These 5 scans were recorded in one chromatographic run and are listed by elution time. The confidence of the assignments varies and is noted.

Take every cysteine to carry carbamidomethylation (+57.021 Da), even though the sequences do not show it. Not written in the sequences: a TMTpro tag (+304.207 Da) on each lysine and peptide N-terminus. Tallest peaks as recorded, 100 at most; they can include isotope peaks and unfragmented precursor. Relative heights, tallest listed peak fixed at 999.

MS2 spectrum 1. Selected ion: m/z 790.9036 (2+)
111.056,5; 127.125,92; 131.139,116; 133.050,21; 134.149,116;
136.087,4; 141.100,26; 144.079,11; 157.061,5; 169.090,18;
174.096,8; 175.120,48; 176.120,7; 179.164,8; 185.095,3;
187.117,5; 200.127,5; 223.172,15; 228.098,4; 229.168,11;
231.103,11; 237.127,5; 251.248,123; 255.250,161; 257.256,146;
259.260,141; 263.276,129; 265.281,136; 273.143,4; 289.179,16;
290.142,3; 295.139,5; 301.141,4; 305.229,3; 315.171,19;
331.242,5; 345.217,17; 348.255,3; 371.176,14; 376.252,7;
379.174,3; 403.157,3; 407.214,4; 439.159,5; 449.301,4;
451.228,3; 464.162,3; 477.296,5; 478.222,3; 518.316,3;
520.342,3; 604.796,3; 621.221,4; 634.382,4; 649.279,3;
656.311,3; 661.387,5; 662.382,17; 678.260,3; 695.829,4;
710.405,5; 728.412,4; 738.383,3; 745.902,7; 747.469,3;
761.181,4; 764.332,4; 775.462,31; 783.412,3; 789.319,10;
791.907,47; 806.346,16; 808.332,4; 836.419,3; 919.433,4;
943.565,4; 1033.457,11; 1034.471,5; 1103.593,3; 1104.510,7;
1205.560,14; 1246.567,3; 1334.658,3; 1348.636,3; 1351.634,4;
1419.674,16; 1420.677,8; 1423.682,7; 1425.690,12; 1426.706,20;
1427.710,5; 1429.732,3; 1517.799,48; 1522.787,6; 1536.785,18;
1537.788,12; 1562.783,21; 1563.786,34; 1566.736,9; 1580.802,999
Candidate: ATANLPACSTDR - 0.90
Fragment assignments:
m/z 127.125: tag reporter
m/z 131.139: tag reporter
m/z 134.149: tag reporter
m/z 175.120: y(1)
m/z 290.142: y(2)
m/z 348.255: a(1)
m/z 376.252: b(1)
m/z 449.301: a(2)
m/z 477.296: b(2)
m/z 478.222: y(4)
m/z 520.342: a(3)
m/z 621.221: y(5)-17
m/z 634.382: a(4)
m/z 662.382: b(4)
m/z 747.469: a(5)
m/z 775.462: b(5)
m/z 806.346: y(7)
m/z 919.433: y(8)
m/z 943.565: b(7)
m/z 1033.457: y(9)
m/z 1103.593: b(8)
m/z 1104.510: y(10)
m/z 1205.560: y(11)
m/z 1580.802: precursor

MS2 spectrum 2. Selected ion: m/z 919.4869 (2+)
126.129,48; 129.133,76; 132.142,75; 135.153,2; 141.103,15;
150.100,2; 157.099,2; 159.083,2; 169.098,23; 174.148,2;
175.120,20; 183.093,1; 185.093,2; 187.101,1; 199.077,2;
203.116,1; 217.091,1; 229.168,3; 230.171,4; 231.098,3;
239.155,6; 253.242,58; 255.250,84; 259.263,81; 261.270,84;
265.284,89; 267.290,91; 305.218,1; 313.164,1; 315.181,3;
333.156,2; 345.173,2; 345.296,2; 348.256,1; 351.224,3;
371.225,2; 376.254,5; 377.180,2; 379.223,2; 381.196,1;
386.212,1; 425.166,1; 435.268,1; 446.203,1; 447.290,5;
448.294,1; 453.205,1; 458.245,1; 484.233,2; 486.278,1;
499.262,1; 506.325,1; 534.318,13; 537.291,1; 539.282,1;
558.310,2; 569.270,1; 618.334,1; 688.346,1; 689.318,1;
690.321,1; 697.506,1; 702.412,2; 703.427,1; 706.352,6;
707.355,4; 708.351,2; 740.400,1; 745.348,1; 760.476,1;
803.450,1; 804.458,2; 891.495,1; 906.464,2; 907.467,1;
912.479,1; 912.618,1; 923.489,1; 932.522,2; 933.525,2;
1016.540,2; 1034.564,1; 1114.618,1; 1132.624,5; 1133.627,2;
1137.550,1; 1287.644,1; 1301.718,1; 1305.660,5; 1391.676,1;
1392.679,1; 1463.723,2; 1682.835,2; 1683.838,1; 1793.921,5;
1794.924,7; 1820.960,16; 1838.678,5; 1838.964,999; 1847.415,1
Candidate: AASPATETVPAFSER - 0.60
Fragment assignments:
m/z 126.129: tag reporter
m/z 129.133: tag reporter
m/z 132.142: tag reporter
m/z 135.153: tag reporter
m/z 175.120: y(1)
m/z 348.256: a(1)
m/z 376.254: b(1)
m/z 447.290: b(2)
m/z 448.294: b(2) iso1
m/z 506.325: a(3)
m/z 534.318: b(3)
m/z 688.346: y(6)-18
m/z 689.318: y(6)-17
m/z 690.321: y(6)-17 iso1
m/z 702.412: b(5)
m/z 706.352: y(6)
m/z 707.355: y(6) iso1
m/z 803.450: b(6)
m/z 906.464: y(8)
m/z 907.467: y(8) iso1
m/z 1114.618: b(9)-18
m/z 1132.624: b(9)
m/z 1133.627: b(9) iso1
m/z 1287.644: y(12)-17
m/z 1391.676: y(13)
m/z 1392.679: y(13) iso1

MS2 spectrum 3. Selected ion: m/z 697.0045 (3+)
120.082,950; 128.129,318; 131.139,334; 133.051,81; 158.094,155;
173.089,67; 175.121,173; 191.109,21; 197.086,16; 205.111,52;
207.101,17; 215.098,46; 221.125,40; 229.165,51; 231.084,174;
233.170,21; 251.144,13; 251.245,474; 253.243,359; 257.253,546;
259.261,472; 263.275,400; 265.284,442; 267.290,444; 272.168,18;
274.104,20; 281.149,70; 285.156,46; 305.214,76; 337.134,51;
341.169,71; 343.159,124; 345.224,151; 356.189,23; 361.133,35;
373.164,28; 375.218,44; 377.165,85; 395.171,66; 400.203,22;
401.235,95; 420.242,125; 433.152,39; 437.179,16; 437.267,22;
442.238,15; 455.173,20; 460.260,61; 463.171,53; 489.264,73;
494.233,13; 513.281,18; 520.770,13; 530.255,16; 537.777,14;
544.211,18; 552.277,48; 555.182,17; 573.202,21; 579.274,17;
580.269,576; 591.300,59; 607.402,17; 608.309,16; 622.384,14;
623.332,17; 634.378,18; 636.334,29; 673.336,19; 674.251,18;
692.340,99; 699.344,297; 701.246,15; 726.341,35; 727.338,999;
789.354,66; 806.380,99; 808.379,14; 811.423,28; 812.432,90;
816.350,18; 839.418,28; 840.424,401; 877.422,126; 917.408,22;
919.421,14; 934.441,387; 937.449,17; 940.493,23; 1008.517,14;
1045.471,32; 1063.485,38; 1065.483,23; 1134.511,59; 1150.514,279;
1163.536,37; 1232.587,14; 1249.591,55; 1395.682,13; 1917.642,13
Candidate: DCFIVSEGANTMDIGR - 0.99
Fragment assignments:
m/z 120.082: imm(F)
m/z 128.129: tag reporter
m/z 131.139: tag reporter
m/z 158.094: y(1)-17
m/z 175.121: y(1)
m/z 274.104: internal SEG
m/z 305.214: intact tag
m/z 345.224: y(3)
m/z 420.242: b(1)
m/z 442.238: y(4)-18
m/z 552.277: a(2)
m/z 580.269: b(2)
m/z 591.300: y(5)
m/z 692.340: y(6)
m/z 699.344: a(3)
m/z 727.338: b(3)
m/z 789.354: y(7)-17
m/z 806.380: y(7)
m/z 812.432: a(4)
m/z 840.424: b(4)
m/z 877.422: y(8)
m/z 917.408: y(9)-17
m/z 934.441: y(9)
m/z 1008.517: b(6)-18
m/z 1045.471: y(10)-18
m/z 1063.485: y(10)
m/z 1150.514: y(11)
m/z 1249.591: y(12)

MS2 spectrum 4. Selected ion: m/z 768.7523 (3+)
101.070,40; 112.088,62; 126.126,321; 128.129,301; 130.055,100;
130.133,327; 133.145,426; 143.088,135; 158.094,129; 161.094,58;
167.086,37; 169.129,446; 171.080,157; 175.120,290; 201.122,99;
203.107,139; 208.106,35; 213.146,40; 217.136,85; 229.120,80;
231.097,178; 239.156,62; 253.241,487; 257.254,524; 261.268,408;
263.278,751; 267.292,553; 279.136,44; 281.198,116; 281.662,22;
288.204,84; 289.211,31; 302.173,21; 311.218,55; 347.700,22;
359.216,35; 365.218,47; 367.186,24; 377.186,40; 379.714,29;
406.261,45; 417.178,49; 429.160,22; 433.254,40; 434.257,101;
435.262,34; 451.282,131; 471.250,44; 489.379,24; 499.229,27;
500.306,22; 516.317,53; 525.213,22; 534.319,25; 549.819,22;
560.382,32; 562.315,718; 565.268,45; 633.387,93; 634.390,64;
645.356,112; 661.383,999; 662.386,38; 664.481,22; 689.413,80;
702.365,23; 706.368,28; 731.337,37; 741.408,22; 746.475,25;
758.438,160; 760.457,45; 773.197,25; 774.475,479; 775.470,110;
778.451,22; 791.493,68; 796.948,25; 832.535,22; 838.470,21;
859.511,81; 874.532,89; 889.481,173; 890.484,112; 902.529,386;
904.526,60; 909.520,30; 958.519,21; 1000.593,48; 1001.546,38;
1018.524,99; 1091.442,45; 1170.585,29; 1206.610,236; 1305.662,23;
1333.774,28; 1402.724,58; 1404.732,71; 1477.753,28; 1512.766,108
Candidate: EQVLQPVSTEMLELDIR - 0.99
Fragment assignments:
m/z 101.070: imm(Q)
m/z 112.088: imm(R-17)
m/z 126.126: tag reporter
m/z 128.129: tag reporter
m/z 130.133: tag reporter
m/z 133.145: tag reporter
m/z 158.094: y(1)-17
m/z 175.120: y(1)
m/z 201.122: internal LD-28
m/z 229.120: internal LD
m/z 231.097: internal TE
m/z 288.204: y(2)
m/z 406.261: a(1)
m/z 434.257: b(1)
m/z 435.262: b(1) iso1
m/z 516.317: y(4)
m/z 534.319: a(2)
m/z 562.315: b(2)
m/z 633.387: a(3)
m/z 634.390: a(3) iso1
m/z 645.356: y(5)
m/z 661.383: b(3)
m/z 662.386: b(3) iso1
m/z 741.408: y(6)-17
m/z 746.475: a(4)
m/z 758.438: y(6)
m/z 774.475: b(4)
m/z 874.532: a(5)
m/z 889.481: y(7)
m/z 890.484: y(7) iso1
m/z 902.529: b(5)
m/z 1018.524: y(8)
m/z 1206.610: y(10)
m/z 1305.662: y(11)
m/z 1402.724: y(12)
m/z 1512.766: y(13)-18

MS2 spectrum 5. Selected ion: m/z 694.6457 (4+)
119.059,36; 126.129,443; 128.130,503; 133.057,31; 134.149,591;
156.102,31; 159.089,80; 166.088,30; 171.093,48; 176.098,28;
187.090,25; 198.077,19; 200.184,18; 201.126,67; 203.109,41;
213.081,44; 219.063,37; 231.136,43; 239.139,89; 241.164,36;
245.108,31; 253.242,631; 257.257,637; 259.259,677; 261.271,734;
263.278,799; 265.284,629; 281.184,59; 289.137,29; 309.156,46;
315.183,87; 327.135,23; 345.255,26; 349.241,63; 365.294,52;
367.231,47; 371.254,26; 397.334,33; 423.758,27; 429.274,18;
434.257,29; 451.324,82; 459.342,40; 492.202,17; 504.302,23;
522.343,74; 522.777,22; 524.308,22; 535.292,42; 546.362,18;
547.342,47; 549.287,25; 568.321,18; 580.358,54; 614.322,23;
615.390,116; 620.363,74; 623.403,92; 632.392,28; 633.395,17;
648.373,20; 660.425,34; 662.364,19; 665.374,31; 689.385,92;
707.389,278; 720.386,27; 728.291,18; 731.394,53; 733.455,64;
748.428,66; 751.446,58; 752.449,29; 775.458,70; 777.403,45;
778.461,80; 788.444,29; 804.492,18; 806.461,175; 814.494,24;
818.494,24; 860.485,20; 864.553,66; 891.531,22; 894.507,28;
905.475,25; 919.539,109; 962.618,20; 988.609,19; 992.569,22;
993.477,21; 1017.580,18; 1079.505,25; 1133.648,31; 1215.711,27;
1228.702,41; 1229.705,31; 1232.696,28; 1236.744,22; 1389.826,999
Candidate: ISDSVLVDINDPEPLIQTAK - 0.90
Fragment assignments:
m/z 126.129: tag reporter
m/z 128.130: tag reporter
m/z 134.149: tag reporter
m/z 367.231: y(4)-18^2
m/z 451.324: y(1)
m/z 620.363: b(3)
m/z 623.403: y(3)
m/z 689.385: b(4)-18
m/z 707.389: b(4)
m/z 733.455: y(4)-18
m/z 778.461: a(5)
m/z 788.444: b(5)-18
m/z 806.461: b(5)
m/z 864.553: y(5)
m/z 919.539: b(6)
m/z 1133.648: b(8)
m/z 1228.702: b(9)-18
m/z 1229.705: b(9)-18 iso1

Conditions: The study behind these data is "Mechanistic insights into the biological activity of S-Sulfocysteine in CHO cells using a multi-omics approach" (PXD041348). The sample was obtained from Cricetulus griseus. Conditions of this sample: run type: fraction series; strain: CHO-K1 GS; material: cells; extract: tryptic peptides, high pH reversed-phase fraction; fraction: fraction 2. Protease used: trypsin. Mass spectrometer: timsTOF Pro.